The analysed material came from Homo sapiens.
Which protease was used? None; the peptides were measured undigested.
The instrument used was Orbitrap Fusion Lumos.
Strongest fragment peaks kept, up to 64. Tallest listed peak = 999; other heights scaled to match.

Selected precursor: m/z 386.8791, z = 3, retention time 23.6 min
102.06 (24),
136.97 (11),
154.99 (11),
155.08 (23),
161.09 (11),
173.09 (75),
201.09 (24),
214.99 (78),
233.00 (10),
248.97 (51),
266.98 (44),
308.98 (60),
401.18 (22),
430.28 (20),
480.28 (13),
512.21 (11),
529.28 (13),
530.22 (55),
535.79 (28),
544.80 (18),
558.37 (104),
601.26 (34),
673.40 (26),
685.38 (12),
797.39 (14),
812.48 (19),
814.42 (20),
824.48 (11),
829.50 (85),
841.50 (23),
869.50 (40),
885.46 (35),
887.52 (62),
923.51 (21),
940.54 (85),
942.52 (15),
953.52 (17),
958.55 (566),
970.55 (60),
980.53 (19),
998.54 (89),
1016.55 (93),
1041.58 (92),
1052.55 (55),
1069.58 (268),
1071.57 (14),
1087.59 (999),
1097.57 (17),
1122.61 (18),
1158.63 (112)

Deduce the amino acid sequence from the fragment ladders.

Converting the precursor at m/z 386.8791 (3+) to neutral mass gives 1157.615 Da.

y ions, from the C-terminus, starting at water plus a proton (19.018):
y2 161.09: +142.07 = maybe A + A
y4 430.28: +269.19 = possibly L/I + R
y5 558.37: +128.09 = K
y6 673.40: +115.03 = D
y7 829.50: +156.10 = R
y8 958.55: +129.05 = E
y9 1087.59: +129.04 = E
Subtracting the last y ion from MH+: 71.03 = A

From the N-terminus, the b series, with one proton (1.007) as its origin:
b2 201.09: +200.08 = possibly A + E
b? 601.26: +400.17 = a stretch of undetermined residues
b? 885.46: +284.20 = possibly K + R
b? 998.54: +113.08 = L/I
b? 1069.58: +71.04 = A
From the last b ion up to MH+ less water: 71.03 = A

b 885.46 plus y 430.28 differs from the neutral mass plus two protons by 156.11 = R

Matched to AEERDKRLAA, 1157.615 Da calc. The ladders do not distinguish L from I.

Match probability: 0.99
Peaks accounted for:
102.06	immonium E
161.09	y2
173.09	a2
201.09	b2
401.18	internal-ERD
430.28	y4
529.28	internal-ERDK
530.22	internal-EERD
558.37	y5
601.26	b5
673.40	y6
812.48	y7-NH3
829.50	y7
885.46	b7
940.54	y8-H2O
958.55	y8
970.55	a8
980.53	b8-H2O
998.54	b8
1041.58	a9
1052.55	b9-NH3
1069.58	b9
1087.59	y9
1158.63	parent